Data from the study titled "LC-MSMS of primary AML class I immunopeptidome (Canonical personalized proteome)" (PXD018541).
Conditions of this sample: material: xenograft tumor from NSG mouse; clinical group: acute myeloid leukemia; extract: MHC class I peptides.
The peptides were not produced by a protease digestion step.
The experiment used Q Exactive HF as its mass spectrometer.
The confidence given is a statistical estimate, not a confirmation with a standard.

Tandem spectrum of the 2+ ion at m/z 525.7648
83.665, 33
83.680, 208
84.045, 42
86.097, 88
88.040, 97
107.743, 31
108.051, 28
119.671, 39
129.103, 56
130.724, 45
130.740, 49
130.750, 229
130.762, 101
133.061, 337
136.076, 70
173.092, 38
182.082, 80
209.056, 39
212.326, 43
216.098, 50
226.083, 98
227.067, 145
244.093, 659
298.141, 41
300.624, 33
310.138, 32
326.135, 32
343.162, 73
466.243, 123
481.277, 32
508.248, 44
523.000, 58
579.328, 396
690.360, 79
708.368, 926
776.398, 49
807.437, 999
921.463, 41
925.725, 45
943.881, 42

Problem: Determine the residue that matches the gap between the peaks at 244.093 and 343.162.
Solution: Difference 99.069, in line with valine (V) (residue mass 99.068).

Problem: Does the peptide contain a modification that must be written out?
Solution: No, there is none to report.

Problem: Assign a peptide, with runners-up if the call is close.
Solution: DQVELRAGY
Confidence: 99%

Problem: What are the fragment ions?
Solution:
84.045 → imm. E-H2O
86.097 → imm. L/I
88.040 → a1
136.076 → imm. Y
182.082 → y1
216.098 → a2
226.083 → b2-H2O
227.067 → b2-NH3
244.093 → b2
310.138 → y3
326.135 → b3-NH3
343.162 → b3
466.243 → y4
579.328 → y5
690.360 → y6-H2O
708.368 → y6
807.437 → y7

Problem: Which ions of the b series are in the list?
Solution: b2 and b3.